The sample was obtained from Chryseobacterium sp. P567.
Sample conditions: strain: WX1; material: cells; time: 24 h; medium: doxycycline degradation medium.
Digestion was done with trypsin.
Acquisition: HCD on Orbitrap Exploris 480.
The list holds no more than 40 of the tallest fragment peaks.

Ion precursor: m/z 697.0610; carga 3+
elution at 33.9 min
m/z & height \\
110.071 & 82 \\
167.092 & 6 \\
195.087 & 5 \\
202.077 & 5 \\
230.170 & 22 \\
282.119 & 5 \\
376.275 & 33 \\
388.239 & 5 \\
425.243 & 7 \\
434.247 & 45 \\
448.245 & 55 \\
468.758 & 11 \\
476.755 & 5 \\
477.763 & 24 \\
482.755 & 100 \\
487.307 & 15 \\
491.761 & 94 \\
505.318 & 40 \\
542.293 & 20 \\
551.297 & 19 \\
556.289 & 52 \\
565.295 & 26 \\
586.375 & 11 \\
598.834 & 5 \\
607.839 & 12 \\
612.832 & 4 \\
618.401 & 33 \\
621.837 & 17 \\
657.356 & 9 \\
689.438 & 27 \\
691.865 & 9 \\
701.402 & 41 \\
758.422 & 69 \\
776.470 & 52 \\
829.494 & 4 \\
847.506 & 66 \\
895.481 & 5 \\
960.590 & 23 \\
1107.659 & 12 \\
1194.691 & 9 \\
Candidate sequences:
1. (tmt)-GTVVDGHSFIASAIEK(tmt) [0.99]
PTMs: a TMT 6/10/11-plex tag on the N-terminus and a TMT 6/10/11-plex tag on K16
Chemical formula: C88[13C]8H155N21[15N]2O28
Theoretical neutral mass: 2088.1621 Da
Cleavages seen: 14 of 15
Matched peaks:
- 110.071: imm. H
- 167.092: int(GH-CO)
- 195.087: int(GH)
- 230.170: intact tag
- 282.119: int(GHS)
- 376.275: y1+
- 388.239: b2+
- 448.245: b7++
- 482.755: b8-H2O++
- 487.307: b3+
- 491.761: b8++
- 505.318: y2+
- 556.289: b9-H2O++
- 565.295: b9++
- 586.375: b4+
- 612.832: b10-H2O++
- 618.401: y3+
- 621.837: b10++
- 657.356: b11++
- 689.438: y4+
- 691.865: b12-H2O++
- 701.402: b5+
- 758.422: b6+
- 776.470: y5+
- 829.494: y6-H2O+
- 847.506: y6+
- 895.481: b7+
- 960.590: y7+
- 1107.659: y8+
- 1194.691: y9+